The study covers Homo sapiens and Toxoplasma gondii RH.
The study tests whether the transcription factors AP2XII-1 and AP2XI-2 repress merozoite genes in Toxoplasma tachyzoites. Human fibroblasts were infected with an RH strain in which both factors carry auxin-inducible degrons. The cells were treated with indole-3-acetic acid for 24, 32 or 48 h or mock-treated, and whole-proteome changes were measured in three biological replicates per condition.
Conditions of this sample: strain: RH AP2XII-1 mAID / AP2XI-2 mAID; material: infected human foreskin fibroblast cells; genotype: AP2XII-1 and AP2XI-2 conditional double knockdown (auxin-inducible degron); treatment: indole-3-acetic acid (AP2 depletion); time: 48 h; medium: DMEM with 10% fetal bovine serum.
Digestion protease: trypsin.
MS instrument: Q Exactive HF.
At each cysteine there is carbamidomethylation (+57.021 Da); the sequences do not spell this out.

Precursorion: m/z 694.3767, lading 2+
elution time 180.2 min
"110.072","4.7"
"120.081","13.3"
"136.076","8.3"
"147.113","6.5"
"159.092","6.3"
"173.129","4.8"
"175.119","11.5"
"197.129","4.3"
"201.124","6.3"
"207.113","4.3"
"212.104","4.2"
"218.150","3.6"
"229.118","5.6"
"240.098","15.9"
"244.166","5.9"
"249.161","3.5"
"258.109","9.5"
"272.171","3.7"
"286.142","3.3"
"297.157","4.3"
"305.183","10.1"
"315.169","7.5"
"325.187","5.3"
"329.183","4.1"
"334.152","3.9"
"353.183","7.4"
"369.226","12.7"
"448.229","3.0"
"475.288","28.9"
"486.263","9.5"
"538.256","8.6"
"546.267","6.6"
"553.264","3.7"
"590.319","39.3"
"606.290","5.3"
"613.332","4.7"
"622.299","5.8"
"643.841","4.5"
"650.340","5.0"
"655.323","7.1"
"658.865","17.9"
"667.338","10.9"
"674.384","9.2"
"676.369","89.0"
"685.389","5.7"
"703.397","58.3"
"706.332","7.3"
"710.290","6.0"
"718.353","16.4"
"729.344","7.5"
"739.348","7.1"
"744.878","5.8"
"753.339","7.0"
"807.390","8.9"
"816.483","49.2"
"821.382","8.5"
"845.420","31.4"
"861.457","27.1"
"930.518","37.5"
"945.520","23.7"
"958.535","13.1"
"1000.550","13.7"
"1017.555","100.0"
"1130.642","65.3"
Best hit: EQLSNLLDGLSAK
Reliability: confident
PTMs: none
Chemical formula: C59H102N16O22
Intensity explained: 51%
Bonds covered: 10 of 12
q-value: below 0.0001
Protein match: Nucleolar protein NOP5, putative (BN1205_043760, B9QF67)
Observed mass: 1386.739 Da
Stretches of unproven order: E1-Q2, G9-L10
Marked peaks: y10 (1017.555), y11 (1130.642), y7 (703.397), y8 (816.483), y6 (590.319), y9 (930.518), y5 (475.288), b2-H2O (240.098), b6-H2O (667.338), y3 (305.183), b2 (258.109), int(LSN) (315.169), b3-H2O (353.183), y1 (147.113), y2-NH3 (201.124), y7-H2O (685.389), int(LD) (229.118), int(LSN-H2O) (297.157), int(QLS) (329.183), y2 (218.150), int(LDG) (286.142)